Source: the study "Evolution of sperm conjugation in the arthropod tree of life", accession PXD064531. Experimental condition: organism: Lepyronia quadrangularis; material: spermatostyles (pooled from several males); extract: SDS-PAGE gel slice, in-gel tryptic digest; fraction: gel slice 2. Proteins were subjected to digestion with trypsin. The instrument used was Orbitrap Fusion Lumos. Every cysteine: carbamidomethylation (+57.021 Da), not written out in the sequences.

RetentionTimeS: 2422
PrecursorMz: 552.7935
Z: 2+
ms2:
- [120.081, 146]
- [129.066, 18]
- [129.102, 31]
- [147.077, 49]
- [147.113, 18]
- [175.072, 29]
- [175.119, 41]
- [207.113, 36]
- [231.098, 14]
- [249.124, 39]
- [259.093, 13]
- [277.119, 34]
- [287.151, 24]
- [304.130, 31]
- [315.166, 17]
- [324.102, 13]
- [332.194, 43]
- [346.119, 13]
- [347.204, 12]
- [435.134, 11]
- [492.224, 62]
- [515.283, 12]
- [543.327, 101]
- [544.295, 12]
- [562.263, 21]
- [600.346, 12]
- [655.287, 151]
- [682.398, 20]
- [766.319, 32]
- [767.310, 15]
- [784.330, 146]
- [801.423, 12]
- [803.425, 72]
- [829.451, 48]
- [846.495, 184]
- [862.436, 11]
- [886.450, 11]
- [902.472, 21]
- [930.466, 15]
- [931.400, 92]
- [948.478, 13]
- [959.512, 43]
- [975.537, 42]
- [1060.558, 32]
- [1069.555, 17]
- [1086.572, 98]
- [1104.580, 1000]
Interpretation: EEFRPVATR
Assignment confidence: 0.98
PTMs: none | Mass error: +0.1 ppm | Intensity explained: 56% | Bonds covered: 5 of 8 | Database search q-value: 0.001 | Protein: Uncharacterized protein (g.40565, A0A1B6EX97) | Protein positions: 860-868 | Observed mass: 1103.572 Da
Explained peaks: y1+ (175.119), y3+ (347.204), y5+ (543.327), y7+ (846.495), y8+ (975.537), b2+ (259.093), b4+ (562.263), b8+ (930.466), y6-NH3+ (682.398), a2+ (231.098), a8+ (902.472), p+ (1104.580), immonium F (120.081)